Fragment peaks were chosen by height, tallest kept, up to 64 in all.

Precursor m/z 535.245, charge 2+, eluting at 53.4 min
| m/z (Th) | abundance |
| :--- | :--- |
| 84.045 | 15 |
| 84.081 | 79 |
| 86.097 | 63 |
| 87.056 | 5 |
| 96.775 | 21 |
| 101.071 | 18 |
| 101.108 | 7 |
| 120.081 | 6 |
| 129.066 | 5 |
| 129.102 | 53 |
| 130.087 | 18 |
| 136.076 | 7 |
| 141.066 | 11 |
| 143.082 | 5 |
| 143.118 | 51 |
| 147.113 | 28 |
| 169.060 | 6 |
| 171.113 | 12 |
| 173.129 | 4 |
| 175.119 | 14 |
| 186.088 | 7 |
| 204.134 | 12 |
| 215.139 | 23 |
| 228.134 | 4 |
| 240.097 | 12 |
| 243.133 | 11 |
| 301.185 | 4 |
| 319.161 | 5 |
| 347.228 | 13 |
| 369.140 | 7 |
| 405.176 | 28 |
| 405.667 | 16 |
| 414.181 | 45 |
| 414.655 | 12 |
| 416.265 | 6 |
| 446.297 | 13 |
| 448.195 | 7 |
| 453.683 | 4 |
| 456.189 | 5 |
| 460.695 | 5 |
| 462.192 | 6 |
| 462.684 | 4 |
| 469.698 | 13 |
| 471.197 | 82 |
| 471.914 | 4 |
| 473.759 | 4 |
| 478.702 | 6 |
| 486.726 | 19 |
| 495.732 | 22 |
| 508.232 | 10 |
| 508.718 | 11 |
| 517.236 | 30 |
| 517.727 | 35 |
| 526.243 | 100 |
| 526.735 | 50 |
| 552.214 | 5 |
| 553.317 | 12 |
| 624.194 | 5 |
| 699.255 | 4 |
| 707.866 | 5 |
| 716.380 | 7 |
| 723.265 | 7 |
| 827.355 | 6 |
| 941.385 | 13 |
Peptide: LEGGNDVSLK, carrying a calcium ion in place of two protons (+37.947 Da) at an undetermined site (probable)
Taxon: Escherichia coli; Neutral mass: 1068.475 Da
What each peak is: 84.05 -> imm. E-18; 84.08 -> imm. K-17; 86.10 -> imm. L/I; 87.06 -> imm. N; 101.11 -> imm. K; 129.10 -> y1-18; 130.09 -> y1-17; 147.11 -> y1; 215.14 -> a2; 243.13 -> b2; 347.23 -> y3; 405.18 -> y8-18^2+; 405.67 -> y8-17^2+; 414.18 -> y8^2+; 446.30 -> y4; 469.70 -> y9-18^2+; 478.70 -> y9^2+; 526.24 -> prec-18^2+; 526.74 -> prec-17^2+; 624.19 -> b6; 723.27 -> b7; 827.36 -> y8

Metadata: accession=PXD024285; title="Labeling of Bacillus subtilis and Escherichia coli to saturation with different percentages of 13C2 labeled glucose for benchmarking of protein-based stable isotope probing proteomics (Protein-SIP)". The study's record names Escherichia coli and Bacillus subtilis subsp. subtilis 6051-HGW. Sample conditions: strain: K12; material: cells; medium: M9 minimal medium with glucose; treatment: glucose-2-13C labeling; dose: 0% 13C2 glucose (natural abundance). The protease used was trypsin. The fragmentation method was HCD, and the measurements were made on Q Exactive Plus.